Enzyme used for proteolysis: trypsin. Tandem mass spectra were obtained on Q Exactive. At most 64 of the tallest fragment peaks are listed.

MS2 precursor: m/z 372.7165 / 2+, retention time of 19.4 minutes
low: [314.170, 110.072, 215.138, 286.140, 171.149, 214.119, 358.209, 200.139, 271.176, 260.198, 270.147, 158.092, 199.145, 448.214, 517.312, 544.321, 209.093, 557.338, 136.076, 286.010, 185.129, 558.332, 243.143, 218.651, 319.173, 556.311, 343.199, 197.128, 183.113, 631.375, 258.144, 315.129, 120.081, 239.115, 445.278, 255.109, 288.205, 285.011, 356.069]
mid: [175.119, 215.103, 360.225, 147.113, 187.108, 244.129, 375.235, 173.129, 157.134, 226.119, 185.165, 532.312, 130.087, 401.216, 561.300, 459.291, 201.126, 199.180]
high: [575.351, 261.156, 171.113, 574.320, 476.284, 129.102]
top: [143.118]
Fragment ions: {"143.118": "a2", "261.156": "y2", "171.113": "b2", "574.320": "y5", "129.102": "y1-18", "215.103": "internal-DV", "360.225": "y3", "147.113": "y1", "187.108": "internal-DV-28", "244.129": "y2-17", "130.087": "y1-17", "459.291": "y4", "314.170": "internal-DVV", "286.140": "b3", "171.149": "internal-VV-28", "214.119": "internal-VN", "199.145": "internal-VV", "243.143": "y2-18", "556.311": "y5-18", "343.199": "y3-17", "258.144": "a3"}
Candidates, best first:
1. GLDVVNK (0.98)
PTMs: none
Chemical formula: C32H57N9O11
Calculated monoisotopic mass: 743.4178 Da
Matched intensity: 58%
Bonds covered: 5 of 6
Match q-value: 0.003